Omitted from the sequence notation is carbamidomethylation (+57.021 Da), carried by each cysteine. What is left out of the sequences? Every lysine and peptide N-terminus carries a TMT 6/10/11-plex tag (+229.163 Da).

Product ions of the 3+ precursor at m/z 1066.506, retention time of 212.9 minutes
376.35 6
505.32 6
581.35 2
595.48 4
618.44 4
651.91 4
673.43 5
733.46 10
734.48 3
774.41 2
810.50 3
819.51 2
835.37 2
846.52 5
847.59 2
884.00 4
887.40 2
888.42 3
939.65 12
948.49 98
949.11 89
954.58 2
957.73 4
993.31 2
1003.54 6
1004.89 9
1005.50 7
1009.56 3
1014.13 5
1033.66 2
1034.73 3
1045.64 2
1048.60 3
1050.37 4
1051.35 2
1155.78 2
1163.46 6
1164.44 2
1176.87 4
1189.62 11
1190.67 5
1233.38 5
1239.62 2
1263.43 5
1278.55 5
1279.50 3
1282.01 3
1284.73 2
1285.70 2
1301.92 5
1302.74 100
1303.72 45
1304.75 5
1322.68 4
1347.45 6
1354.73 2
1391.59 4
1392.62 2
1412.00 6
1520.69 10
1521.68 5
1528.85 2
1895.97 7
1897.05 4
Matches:
#1 ENTVTNDWIPEGEEDDDYLDLEK (99%)
Formula: C133[13C]8H211N29[15N]2O53
Share of listed intensity explained: 61%
Bonds covered: 15 of 22
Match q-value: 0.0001
From protein: Heparin cofactor 2 (Serpind1, Q64268)
Location: 44-66
Taxon: Rattus norvegicus
Observed mass: 3196.496 Da
Order not fixed by the main ion series: E1-V4, P10-E11, G12-E14
Explained peaks:
y1 +K: 376.35
y2 +E: 505.32
y3 +L: 618.44
y4 +D: 733.46
y5 +L: 846.52
y6 +Y: 1009.56
y8 +DD: 1239.62
y9 +D: 1354.73
y12^2+ +GEE: 835.37
y14 +PE: 1895.97
y14^2+: 948.49
y15^2+ +I: 1004.89
y17^2+ +DW: 1155.78
b4: 673.43
b5 +T: 774.41
b6 +N: 888.42
b7 +D: 1003.54
b8 +W: 1189.62
b9 +I: 1302.74
b11 +PE: 1528.85
y14-H2O^2+: 939.65
y4 M+1: 734.48
y5 M+1: 847.59
b8 M+1: 1190.67
b9 M+1: 1303.72
y14 M+1: 1897.05

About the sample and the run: The sample analysed here came from Rattus norvegicus. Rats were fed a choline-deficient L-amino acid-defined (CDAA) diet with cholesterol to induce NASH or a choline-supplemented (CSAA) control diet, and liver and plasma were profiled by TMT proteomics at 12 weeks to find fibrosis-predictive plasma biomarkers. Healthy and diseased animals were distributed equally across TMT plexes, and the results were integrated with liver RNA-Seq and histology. Conditions of this sample: strain: Han Wistar (RjHan:WI); time: 12 weeks on diet; diet: CDAA and CSAA animals mixed in one TMT plex. Enzyme: trypsin. Instrument: Orbitrap Fusion Lumos; fragmentation: CID. Fragment m/z values are accurate only to about 0.5.